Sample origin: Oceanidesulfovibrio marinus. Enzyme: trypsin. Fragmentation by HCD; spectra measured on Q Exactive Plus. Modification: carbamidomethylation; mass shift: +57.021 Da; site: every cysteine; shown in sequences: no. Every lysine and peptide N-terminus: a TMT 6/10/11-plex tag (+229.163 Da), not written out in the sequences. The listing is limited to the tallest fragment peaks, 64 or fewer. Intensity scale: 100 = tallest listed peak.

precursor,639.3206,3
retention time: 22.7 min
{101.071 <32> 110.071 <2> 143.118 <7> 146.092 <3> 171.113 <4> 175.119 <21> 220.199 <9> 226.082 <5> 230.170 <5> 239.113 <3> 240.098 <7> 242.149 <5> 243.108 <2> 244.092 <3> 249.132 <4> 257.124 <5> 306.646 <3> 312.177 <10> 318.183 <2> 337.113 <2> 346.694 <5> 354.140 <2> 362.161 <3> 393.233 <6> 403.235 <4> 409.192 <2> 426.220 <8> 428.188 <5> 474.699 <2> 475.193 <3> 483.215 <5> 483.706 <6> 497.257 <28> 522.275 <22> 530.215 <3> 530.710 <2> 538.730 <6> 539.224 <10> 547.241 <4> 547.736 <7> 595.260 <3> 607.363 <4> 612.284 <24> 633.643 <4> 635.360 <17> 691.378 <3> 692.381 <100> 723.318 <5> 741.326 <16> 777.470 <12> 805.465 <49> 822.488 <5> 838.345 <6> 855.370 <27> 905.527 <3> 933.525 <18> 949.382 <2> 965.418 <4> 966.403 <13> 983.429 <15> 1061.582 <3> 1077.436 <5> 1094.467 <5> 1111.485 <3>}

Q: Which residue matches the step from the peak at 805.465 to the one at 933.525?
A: The interval measures 128.060 and matches glutamine (Q), residue mass 128.059.

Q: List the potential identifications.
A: YELGLQQNEDANHR
Match confidence: confident

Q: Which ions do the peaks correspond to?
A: {"y1": 175.12, "y2": 312.18, "y3": 426.22, "y4": 497.26, "y4++": 249.13, "y5": 612.28, "y5++": 306.65, "y6": 741.33, "y7": 855.37, "y7++": 428.19, "y8": 983.43, "y9": 1111.49, "b1": 393.23, "b2": 522.28, "b3": 635.36, "b4": 692.38, "b5": 805.47, "b6": 933.53, "b7": 1061.58, "y3-NH3": 409.19, "y5-NH3": 595.26, "y6-H2O": 723.32, "y6-H2O++": 362.16, "y7-NH3": 838.35, "y8-H2O": 965.42, "y8-NH3": 966.40, "y8-H2O++": 483.22, "y8-NH3++": 483.71, "y9-NH3": 1094.47, "y9-H2O++": 547.24, "y9-NH3++": 547.74, "a3": 607.36, "a5": 777.47, "a6": 905.53, "prec-NH3+++": 633.64, "int(LG-CO)": 143.12, "int(LG)": 171.11, "int(NE-H2O)": 226.08, "int(LQ)": 242.15, "int(QN)": 243.11, "int(NE)": 244.09, "int(QQ)": 257.12, "Q immonium": 101.07, "H immonium": 110.07, "tag ion": 230.17}

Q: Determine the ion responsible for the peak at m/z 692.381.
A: The identity of the m/z 692.381 peak is b4: the first 4 residues (YELG), charge 1+.

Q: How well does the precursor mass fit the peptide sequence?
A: The calculated m/z equals 639.3202; accordingly, the error equals +0.7 ppm.

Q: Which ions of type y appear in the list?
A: y1, y2, y3, y4, y5, y6, y7, y8 and y9.